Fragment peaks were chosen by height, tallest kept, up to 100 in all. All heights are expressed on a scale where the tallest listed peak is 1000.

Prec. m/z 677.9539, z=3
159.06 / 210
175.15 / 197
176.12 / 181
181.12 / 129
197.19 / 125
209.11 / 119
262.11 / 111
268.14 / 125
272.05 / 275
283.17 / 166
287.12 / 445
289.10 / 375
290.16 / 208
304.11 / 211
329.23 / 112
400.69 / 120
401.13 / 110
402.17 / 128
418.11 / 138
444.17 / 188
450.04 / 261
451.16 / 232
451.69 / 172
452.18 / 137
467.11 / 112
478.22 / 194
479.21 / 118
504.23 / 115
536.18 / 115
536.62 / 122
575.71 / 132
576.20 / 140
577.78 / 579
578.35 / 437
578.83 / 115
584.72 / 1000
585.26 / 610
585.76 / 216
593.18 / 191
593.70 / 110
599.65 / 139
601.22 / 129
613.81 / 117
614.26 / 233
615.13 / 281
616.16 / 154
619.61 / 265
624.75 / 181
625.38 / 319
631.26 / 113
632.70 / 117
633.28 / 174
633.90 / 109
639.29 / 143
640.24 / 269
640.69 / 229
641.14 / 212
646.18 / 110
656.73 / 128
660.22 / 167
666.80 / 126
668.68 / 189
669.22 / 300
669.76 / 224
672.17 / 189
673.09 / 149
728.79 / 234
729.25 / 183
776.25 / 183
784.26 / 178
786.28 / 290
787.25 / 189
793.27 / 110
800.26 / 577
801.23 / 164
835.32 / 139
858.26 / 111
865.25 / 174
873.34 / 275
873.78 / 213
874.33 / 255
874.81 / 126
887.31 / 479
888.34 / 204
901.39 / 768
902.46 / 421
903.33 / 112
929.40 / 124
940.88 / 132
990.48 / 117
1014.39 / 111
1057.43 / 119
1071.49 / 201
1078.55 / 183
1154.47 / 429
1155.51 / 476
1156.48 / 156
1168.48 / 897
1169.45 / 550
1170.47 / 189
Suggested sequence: TGQC(cam)EC(cam)QPGITGQHC(pam)ER
Conf.: 0.90
Mods: carbamidomethylation on C4, carbamidomethylation on C6 and propionamide on C15 | Precursor error: +2.1 ppm | Source protein: Laminin subunit gamma-1 (LAMC1, P11047) | Taxon: Homo sapiens | Order not fixed by the main ion series: T1-G2, C6-Q7, G12-Q13
Fragment annotation: y_1 = 175.15; y_2 = 304.11; y_3 = 478.22; y_4 = 615.13; y_6 = 800.26; y_7 = 901.39; y_8 = 1014.39; y_9 = 1071.49; y_9 2+ = 536.18; y_10 = 1168.48; y_10 2+ = 584.72; y_12 2+ = 728.79; y_13 2+ = 793.27; y_14 2+ = 873.34; y_15 3+ = 625.38; b_2 = 159.06; b_3 = 287.12; b_5 = 576.20; b_16 2+ = 929.40; y_6 iso1 = 801.23; y_7 iso1 = 902.46; y_10 iso1 = 1169.45

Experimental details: The sample analysed here came from Homo sapiens. Experimental condition: material: post-mortem brain tissue. Proteins were proteolysed with trypsin. Fragmentation by HCD; spectra measured on Orbitrap Fusion Lumos. Expect fragment mass errors of up to 0.5 m/z.